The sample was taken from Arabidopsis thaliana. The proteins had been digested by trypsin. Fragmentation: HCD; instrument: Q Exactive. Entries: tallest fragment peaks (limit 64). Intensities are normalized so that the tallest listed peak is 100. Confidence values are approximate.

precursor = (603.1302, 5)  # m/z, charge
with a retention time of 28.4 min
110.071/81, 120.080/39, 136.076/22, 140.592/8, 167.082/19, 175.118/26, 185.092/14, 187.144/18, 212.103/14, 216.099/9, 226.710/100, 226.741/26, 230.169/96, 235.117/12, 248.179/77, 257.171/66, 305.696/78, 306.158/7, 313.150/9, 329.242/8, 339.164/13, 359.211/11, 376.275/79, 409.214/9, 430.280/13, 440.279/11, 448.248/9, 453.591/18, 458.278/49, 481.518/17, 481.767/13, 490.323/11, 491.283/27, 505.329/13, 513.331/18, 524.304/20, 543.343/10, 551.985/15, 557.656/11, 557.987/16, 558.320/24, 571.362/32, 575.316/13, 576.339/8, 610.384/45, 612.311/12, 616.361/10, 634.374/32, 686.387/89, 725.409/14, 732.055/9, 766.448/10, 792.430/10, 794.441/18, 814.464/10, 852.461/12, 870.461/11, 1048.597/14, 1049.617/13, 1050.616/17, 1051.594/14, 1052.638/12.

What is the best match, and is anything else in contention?
- [TMT6plex]-EVIDPSATIEFK[TMT6plex]PNTADDPHK[TMT6plex], probability 99%

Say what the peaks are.
376.28 y1, 513.33 y2, 257.17 y2++, 610.38 y3, 305.70 y3++, 725.41 y4, 612.31 y9++, 359.21 b1, 458.28 b2, 571.36 b3, 686.39 b4, 852.46 b6-H2O, 430.28 a2, 167.08 internal PS-H2O, 185.09 internal PS, 212.10 internal PN, 216.10 internal NT, 235.12 internal PH, 313.15 internal PNT, 505.33 internal FK[TMT6plex], 616.36 internal EFK[TMT6plex]-H2O, 634.37 internal EFK[TMT6plex], 110.07 imm H, 120.08 imm F, 230.17 whole tag

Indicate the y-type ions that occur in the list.
y1, y2, y3, y4 and y9.

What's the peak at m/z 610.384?
The identity of the m/z 610.384 peak is y3: the last 3 residues (PHK), charge 1+.

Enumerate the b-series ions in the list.
b1, b2, b3 and b4.